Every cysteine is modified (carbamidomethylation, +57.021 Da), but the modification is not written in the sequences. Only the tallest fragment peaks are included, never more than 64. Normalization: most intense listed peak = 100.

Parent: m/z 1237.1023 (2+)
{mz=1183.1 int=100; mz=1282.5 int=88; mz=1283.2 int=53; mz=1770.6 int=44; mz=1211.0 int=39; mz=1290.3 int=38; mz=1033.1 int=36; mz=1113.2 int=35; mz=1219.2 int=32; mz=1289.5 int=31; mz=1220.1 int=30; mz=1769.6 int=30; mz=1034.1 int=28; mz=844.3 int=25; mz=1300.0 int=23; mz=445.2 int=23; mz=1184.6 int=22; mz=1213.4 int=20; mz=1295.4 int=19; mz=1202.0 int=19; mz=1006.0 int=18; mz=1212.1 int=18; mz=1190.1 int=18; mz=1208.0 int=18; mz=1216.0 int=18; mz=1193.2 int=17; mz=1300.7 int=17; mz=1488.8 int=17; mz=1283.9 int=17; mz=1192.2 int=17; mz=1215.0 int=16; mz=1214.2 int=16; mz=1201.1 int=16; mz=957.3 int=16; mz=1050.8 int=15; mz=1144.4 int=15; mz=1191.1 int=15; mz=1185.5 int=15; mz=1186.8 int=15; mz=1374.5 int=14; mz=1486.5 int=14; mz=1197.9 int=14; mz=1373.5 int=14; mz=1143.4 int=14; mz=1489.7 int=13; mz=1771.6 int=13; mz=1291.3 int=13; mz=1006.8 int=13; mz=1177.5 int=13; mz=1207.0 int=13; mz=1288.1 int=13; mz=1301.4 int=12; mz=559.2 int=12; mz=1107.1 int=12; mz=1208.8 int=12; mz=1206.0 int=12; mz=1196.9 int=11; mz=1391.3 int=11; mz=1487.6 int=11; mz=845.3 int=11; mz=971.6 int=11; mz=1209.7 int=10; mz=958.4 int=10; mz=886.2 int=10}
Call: LFLSENPGELDDWLGDLNPNSK (90%)
Chemical formula: C110H165N27O38
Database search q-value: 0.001
Order not fixed by the main ion series: L1-F2, L3-N6, P7-E9, G15-L17, P19-K22
Ion assignments:
- 445.2: y4
- 559.2: y5 +N
- 844.3: y8 +GDL
- 957.3: y9 +L
- 1143.4: y10 +W
- 1373.5: y12 +DD
- 1486.5: y13 +L
- 1769.6: y16 +PGE
- 1107.1: y20^2+
- 845.3: y8 M+1
- 958.4: y9 M+1
- 1374.5: y12 M+1
- 1487.6: y13 M+1

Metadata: Digest: trypsin. Precursor fragmentation: CID. Fragment masses are of low resolution, good to about 0.5 m/z.